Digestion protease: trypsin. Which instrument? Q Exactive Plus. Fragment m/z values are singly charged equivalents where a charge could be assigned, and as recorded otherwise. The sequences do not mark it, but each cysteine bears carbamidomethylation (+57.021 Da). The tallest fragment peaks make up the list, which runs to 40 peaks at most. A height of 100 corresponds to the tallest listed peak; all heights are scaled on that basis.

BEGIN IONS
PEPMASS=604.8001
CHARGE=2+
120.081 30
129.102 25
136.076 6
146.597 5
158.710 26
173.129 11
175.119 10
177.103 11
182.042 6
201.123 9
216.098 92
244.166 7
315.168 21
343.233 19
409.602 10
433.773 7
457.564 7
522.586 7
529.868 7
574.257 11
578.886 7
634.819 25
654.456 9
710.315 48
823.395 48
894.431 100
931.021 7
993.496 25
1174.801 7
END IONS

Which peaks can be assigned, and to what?
175.119 y1+ +R, 710.315 y5+, 823.395 y6+ +L, 894.431 y7+ +A, 993.496 y8+ +V, 216.098 b2+ +TN, 315.168 b3+ +V

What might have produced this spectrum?
TNVALMCMLR - near certain, 99%

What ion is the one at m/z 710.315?
For m/z 710.315, the assignment is y5+: the last 5 residues (MCMLR), charge 1+.

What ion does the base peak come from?
That peak, m/z 894.431, is y7+: the last 7 residues (ALMCMLR), charge 1+.

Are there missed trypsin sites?
No missed cleavages.

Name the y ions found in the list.
y1, y5, y6, y7 and y8.